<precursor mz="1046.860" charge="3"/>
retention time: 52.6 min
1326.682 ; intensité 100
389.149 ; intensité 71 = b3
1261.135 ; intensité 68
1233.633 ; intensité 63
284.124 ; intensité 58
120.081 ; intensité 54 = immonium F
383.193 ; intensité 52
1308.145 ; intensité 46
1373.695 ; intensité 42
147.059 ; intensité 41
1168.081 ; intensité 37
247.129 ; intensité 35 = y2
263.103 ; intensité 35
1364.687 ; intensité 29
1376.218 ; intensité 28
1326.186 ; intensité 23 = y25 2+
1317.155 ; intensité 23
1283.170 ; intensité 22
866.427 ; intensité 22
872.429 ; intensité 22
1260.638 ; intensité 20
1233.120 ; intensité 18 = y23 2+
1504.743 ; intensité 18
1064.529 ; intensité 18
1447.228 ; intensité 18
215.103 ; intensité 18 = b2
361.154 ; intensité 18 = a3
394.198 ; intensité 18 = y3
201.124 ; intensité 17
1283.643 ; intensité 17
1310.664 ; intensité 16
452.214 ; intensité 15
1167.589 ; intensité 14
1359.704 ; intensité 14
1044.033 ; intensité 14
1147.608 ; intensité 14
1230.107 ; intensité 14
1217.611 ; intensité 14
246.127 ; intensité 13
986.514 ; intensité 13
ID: VDC[Propionamide]VSVGDLLGHAVQRIHDGESVSSLFDI
Estimated confidence: 0.40
Neutral mass: 3137.558 Da

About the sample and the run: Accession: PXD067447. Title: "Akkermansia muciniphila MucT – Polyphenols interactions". The sample analysed here came from Akkermansia muciniphila ATCC BAA-835. Sample details: strain: MucT (ATCC BAA-835); material: cells; medium: basal medium; treatment: vehicle control; time: 12 h. The proteins had been digested by trypsin. Acquisition details: instrument Orbitrap Exploris 480, fragmentation HCD.